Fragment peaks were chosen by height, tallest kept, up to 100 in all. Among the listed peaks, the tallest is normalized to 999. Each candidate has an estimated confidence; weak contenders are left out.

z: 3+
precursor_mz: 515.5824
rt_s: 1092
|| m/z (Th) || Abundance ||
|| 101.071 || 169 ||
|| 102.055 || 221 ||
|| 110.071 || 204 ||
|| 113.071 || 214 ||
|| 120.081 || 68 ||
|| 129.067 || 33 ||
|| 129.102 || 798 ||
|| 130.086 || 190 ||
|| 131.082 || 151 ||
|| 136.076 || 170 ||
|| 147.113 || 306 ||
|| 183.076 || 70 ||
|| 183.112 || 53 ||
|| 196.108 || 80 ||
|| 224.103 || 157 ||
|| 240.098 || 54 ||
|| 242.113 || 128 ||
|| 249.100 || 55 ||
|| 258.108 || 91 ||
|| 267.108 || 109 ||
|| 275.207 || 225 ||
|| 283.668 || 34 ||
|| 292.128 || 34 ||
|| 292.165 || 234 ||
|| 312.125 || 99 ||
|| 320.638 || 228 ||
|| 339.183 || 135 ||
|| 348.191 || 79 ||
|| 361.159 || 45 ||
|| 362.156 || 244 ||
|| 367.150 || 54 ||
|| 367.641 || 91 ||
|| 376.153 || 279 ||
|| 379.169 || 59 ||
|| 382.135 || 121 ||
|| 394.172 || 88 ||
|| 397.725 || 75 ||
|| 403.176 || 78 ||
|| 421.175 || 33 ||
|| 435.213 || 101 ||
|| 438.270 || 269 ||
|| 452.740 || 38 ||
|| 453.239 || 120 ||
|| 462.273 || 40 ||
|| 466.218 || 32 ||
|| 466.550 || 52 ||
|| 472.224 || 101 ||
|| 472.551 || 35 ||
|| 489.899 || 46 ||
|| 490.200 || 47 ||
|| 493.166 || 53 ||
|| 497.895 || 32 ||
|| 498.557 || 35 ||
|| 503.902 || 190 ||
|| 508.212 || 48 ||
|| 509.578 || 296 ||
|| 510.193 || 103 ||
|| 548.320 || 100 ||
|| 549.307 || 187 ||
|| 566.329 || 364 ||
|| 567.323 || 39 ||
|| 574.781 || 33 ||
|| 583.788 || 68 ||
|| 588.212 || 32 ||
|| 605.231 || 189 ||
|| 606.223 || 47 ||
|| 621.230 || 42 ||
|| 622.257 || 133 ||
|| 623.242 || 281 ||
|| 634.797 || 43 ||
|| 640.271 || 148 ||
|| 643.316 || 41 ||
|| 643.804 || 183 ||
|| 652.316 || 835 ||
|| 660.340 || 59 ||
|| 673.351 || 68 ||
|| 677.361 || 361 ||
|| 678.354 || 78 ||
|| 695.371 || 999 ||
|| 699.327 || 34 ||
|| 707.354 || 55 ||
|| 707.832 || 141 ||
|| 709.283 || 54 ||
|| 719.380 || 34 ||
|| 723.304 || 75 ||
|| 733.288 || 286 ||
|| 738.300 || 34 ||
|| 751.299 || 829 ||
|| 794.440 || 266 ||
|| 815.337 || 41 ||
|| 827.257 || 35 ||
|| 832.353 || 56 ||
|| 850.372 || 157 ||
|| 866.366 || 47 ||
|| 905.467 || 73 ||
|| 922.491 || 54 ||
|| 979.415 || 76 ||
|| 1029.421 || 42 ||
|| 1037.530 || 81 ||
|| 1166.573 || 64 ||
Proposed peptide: [Acetyl]-AQHEDQVEQYKK (confidence 99%)
Elemental formula: C66H101N19O24
Error: -0.9 ppm
Matched intensity: 78%
Backbone bonds with an ion: 10 of 11
Precursor neutral mass: 1543.725 Da
Order not shown by the fragments: A1-Q2
Peak assignments: [(101.071, "Imm-Q"), (102.055, "Imm-E"), (110.071, "Imm-H"), (129.102, "y1-18"), (130.086, "y1-17"), (136.076, "Imm-Y"), (147.113, "y1"), (224.103, "b2-18"), (240.098, "EQ-18 internal"), (242.113, "b2"), (249.100, "HE-18 internal"), (258.108, "EQ internal"), (267.108, "HE internal"), (275.207, "y2"), (283.668, "y4(2+)"), (292.128, "QY internal"), (292.165, "YK internal"), (312.125, "b5(2+)"), (339.183, "y5-18(2+)"), (348.191, "y5(2+)"), (361.159, "b3-18"), (367.150, "b6-18(2+)"), (367.641, "b6-17(2+)"), (376.153, "b6(2+)"), (379.169, "b3"), (382.135, "HED internal"), (397.725, "y6(2+)"), (421.175, "EQY internal"), (435.213, "y10(3+)"), (438.270, "y3"), (453.239, "y7-17(2+)"), (508.212, "b4"), (509.578, "precursor-18(3+)"), (510.193, "QHED internal"), (548.320, "y4-18"), (549.307, "y4-17"), (566.329, "y4"), (574.781, "y9-18(2+)"), (583.788, "y9(2+)"), (605.231, "b5-18"), (606.223, "b5-17"), (623.242, "b5"), (643.316, "y10-18(2+)"), (643.804, "y10-17(2+)"), (652.316, "y10(2+)"), (677.361, "y5-18"), (695.371, "y5"), (707.832, "y11-17(2+)"), (723.304, "a6"), (733.288, "b6-18"), (751.299, "b6"), (794.440, "y6"), (832.353, "b7-18"), (850.372, "b7"), (905.467, "y7-17"), (922.491, "y7"), (979.415, "b8"), (1037.530, "y8"), (1166.573, "y9")]

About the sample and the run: The sample was prepared from Homo sapiens. Proteins were subjected to digestion with trypsin. Note that fragmentation was by HCD.